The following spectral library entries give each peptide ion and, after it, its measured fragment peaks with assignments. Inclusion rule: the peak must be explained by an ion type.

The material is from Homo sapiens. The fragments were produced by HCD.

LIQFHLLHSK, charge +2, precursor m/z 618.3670
86.097, 100 = immonium L/I
199.180, 88 = a2
120.081, 46 = immonium F
881.499, 41 = y7
101.071, 40 = immonium Q
734.433, 33 = y6
496.772, 32 = y8-NH3++
234.145, 32 = y2
496.277, 30 = y8-H2O++
1009.561, 29 = y8
147.113, 28 = y1
110.072, 28 = immonium H
371.202, 26 = y3
227.175, 26 = b2
129.102, 23 = y1-H2O
484.288, 20 = y4
355.233, 20 = b3
505.284, 20 = y8++
597.373, 19 = y5
992.538, 19 = y8-NH3
561.824, 16 = y9++
609.359, 14 = prec-H2O++
865.525, 13 = b7
639.358, 13 = b5
752.438, 13 = b6
130.086, 11 = y1-NH3
735.424, 9 = b6-NH3
367.719, 9 = y6++
242.150, 8 = internal IQ
216.135, 7 = y2-H2O
611.367, 7 = a5
1002.578, 4 = b8
353.193, 4 = y3-H2O
526.279, 4 = internal IQFH
248.139, 4 = internal QF-CO
398.217, 4 = internal FHL
716.424, 3 = y6-H2O
413.195, 3 = internal QFH
501.797, 3 = b8++
251.149, 3 = internal HL
225.099, 3 = internal HS
276.135, 3 = internal QF
622.335, 3 = b5-NH3
441.254, 3 = y7++
101.108, 3 = immonium K
511.300, 3 = internal FHLL
621.354, 2 = b5-H2O
Probability correct: 99%

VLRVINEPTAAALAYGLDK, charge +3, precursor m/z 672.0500
666.344, 100 = y6
850.464, 65 = y8
779.429, 64 = y7
595.307, 58 = y5
921.502, 56 = y9
129.102, 42 = y1-H2O
432.244, 30 = y4
992.544, 28 = y10
136.076, 27 = immonium Y
262.139, 20 = y2
244.092, 13 = internal NE
171.113, 12 = internal GL
181.097, 11 = internal PT-H2O
595.827, 10 = y12++
147.113, 10 = y1
449.204, 6 = internal YGLD
199.108, 6 = internal PT
185.128, 6 = internal AL
292.128, 5 = internal AYG
157.134, 5 = internal AL-CO
270.145, 5 = internal PTA
130.086, 5 = y1-NH3
708.362, 4 = y14-H2O++
357.177, 4 = internal INE
228.134, 4 = internal IN
375.222, 3 = y3
341.182, 3 = internal PTAA
229.116, 3 = internal LD
256.165, 3 = internal AAL
244.129, 3 = y2-H2O
390.214, 3 = y7++
252.134, 3 = internal PTA-H2O
201.123, 3 = internal LD-CO
216.097, 3 = internal NE-CO
Probability correct: 99%

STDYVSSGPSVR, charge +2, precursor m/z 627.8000
689.356, 100 = y7
788.426, 43 = y8
304.113, 29 = b3
286.103, 20 = b3-H2O
602.325, 18 = y6
1066.515, 15 = y10
515.295, 15 = y5
951.488, 14 = y9
439.182, 13 = a4
467.177, 13 = b4
175.119, 11 = y1
251.102, 10 = internal DY-CO
136.076, 9 = immonium Y
171.076, 9 = b2-H2O
458.270, 9 = y4
279.098, 8 = internal DY
189.087, 7 = b2
161.092, 6 = a2
618.798, 4 = prec-H2O++
566.246, 2 = b5
449.166, 2 = b4-H2O
155.081, 2 = internal GP
548.238, 2 = b5-H2O
378.166, 2 = internal DYV
380.146, 2 = internal TDY
538.254, 1 = a5
350.169, 1 = internal YVS
Probability correct: 99%